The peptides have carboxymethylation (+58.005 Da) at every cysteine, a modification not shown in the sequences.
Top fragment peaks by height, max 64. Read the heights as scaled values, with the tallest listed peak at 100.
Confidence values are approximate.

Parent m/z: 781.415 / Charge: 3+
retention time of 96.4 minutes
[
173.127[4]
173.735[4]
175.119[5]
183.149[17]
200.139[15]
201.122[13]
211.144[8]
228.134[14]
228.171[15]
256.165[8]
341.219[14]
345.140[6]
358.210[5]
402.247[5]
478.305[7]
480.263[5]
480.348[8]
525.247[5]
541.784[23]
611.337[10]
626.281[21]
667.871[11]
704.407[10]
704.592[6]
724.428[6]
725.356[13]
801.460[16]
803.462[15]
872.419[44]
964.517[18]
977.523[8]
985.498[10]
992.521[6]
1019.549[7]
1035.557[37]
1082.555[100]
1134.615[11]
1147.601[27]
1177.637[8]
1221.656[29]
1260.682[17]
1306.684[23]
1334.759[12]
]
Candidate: VKDVYVVTDQIPIFVTM[+31.9898]SQK
Assignment confidence: fairly high
Formula: C106H172N24O33S | Calculated mass: 2341.2239 Da | Observed mass: 2341.223 Da
Peaks accounted for:
626.281  y5
725.356  y6
872.419  y7
985.498  y8
1082.555  y9
541.784  y9^2
228.171  b2
704.407  b6
803.462  b7
1019.549  b9
1147.601  b10
1260.682  b11
1177.637  y10-H2O
1306.684  y11-NH3
211.144  b2-NH3
173.127  internal VT-CO
201.122  internal VT
345.140  internal TDQ
358.210  internal PIF

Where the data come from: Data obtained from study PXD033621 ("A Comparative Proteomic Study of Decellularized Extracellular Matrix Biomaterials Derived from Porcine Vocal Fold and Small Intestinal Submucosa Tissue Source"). The sample is from Sus scrofa. Experimental condition: material: small intestinal submucosa; treatment: decellularized (commercial). The enzyme used for digestion was trypsin. These spectra were measured on Orbitrap Fusion.